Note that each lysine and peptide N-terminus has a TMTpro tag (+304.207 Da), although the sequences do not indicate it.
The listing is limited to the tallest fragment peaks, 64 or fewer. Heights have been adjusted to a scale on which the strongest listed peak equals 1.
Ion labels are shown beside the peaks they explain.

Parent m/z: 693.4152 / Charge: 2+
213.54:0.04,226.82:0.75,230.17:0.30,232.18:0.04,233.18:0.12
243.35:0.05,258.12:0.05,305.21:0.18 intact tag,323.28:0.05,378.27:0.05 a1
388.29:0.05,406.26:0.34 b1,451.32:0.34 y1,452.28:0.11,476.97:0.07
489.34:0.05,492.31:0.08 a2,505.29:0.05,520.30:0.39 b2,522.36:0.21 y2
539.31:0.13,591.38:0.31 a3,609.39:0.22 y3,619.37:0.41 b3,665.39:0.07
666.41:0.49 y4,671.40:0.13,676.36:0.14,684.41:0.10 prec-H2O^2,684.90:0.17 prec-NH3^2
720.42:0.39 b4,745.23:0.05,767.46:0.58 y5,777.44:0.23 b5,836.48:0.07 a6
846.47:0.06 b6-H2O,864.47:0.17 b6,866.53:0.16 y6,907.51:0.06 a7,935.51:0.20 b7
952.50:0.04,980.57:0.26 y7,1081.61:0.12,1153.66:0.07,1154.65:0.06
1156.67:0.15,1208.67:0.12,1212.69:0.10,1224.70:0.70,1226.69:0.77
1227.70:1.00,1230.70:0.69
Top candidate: TNVTGSAK
Certainty: very strong, 99%
Elemental formula: C47[13C]14H106N12[15N]4O19; Calculated monoisotopic mass: 1384.8171 Da; Mass error: -0.9 ppm; Neutral mass: 1384.816 Da; Residues whose order the peaks leave open: none

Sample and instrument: Digestion of the proteins employed trypsin. Data were collected on Orbitrap Fusion Lumos.